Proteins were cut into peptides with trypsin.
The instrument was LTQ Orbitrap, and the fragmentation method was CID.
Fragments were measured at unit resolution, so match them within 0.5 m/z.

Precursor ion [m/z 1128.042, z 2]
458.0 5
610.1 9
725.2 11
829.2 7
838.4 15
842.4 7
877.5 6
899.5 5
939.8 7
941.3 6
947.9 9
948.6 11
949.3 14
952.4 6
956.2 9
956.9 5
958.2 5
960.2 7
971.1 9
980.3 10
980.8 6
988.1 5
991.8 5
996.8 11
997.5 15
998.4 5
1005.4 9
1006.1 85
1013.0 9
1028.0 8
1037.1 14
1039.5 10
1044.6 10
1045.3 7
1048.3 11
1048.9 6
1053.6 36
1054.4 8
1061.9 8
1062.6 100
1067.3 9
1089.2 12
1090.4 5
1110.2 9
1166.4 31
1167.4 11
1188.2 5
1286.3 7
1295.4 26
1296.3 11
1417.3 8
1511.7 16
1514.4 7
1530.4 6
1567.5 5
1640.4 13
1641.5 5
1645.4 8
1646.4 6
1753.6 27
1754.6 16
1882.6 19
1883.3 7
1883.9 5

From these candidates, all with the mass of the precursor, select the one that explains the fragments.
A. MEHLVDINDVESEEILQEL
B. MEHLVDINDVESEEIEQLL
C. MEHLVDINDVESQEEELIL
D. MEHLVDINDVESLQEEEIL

MEHLVDINDVESEEIEQLL, listed as B.

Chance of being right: 99%
Fragment matches: 1062.6: y18²⁺ or b18²⁺, 1006.1: b17²⁺, 1053.6: y18-H2O²⁺ or b18-H2O²⁺, 1166.4: b10, 1753.6: b15, 1295.4: b11, 1882.6: b16, 1754.6: b15 iso1, 1511.7: b13, 838.4: b7, 1640.4: b14, 1089.2: y9, 1296.3: b11 iso1, 725.2: b6, 1167.4: b10 iso1, 1067.3: b9, 610.1: b5, 1417.3: y12, 1645.4: y14, 960.2: y8, 1286.3: y11-NH3, 1530.4: y13, 952.4: b8, 1646.4: y14 iso1, 1090.4: y9 iso1, 1641.5: b14 iso1